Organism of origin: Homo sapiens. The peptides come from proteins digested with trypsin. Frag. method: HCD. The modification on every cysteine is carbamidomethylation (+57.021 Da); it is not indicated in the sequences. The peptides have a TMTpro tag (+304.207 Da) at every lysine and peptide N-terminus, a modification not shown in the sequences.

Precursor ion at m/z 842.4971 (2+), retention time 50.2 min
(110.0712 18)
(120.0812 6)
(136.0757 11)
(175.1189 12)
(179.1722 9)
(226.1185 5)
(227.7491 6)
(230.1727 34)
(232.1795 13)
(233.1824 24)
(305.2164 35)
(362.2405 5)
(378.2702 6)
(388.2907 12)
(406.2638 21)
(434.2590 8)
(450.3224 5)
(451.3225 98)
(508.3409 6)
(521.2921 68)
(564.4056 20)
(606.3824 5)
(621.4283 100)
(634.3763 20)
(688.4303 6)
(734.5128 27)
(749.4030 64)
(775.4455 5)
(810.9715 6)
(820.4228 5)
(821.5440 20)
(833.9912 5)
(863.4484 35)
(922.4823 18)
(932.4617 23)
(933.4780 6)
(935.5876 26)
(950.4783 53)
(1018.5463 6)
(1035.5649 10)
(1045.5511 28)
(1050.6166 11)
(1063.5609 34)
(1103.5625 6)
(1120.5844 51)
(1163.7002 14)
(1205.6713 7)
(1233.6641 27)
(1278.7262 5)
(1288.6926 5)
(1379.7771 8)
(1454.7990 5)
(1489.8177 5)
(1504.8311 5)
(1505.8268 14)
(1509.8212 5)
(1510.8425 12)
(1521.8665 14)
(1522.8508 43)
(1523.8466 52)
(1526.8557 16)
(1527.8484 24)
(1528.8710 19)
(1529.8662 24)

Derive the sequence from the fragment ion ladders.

With m/z 842.4971 and charge 2+, the precursor has a neutral mass of 1682.980 Da.

y series | from C-terminus | start H2O + H+ (19.018):
y1 451.3225: +432.3047 = K(+304.21)
y2 564.4056: +113.0831 = L/I
y3 621.4283: +57.0227 = G
y4 734.5128: +113.0845 = L/I
y5 821.5440: +87.0312 = S
y6 935.5876: +114.0436 = N
y7 1050.6166: +115.0290 = D
y8 1163.7002: +113.0836 = L/I
y9 1278.7262: +115.0260 = D
The gap from the last y ion to the whole peptide (MH+) is 405.26, which corresponds to T with the terminal +304.21

For the b series, read from the N-terminus and start from a proton (1.007):
b1 406.2638: +405.2565 = T with the terminal +304.21
b2 521.2921: +115.0283 = D
b3 634.3763: +113.0842 = L/I
b4 749.4030: +115.0267 = D
b5 863.4484: +114.0454 = N
b6 950.4783: +87.0299 = S
b7 1063.5609: +113.0826 = L/I
b8 1120.5844: +57.0235 = G
b9 1233.6641: +113.0797 = L/I
From the final b ion to the whole peptide (MH+ minus water): 432.31 = K(+304.21)

The sequence assigned to this spectrum is TDLDNSIGIK, and its computed mass is 1682.970 Da. Note that the steps do not separate L from I.

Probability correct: 99%
What each peak is:
- y1, 451.3225
- y2, 564.4056
- y3, 621.4283
- y4, 734.5128
- y5, 821.5440
- y6, 935.5876
- y7, 1050.6166
- y8, 1163.7002
- y9, 1278.7262
- b1, 406.2638
- b2, 521.2921
- b3, 634.3763
- b4, 749.4030
- b5, 863.4484
- b6, 950.4783
- b7, 1063.5609
- b8, 1120.5844
- b9, 1233.6641
- b6-H2O, 932.4617
- b7-H2O, 1045.5511
- b8-NH3, 1103.5625
- a1, 378.2702
- a3, 606.3824
- a6, 922.4823
- a7, 1035.5649
- a9, 1205.6713
- tag ion, 305.2164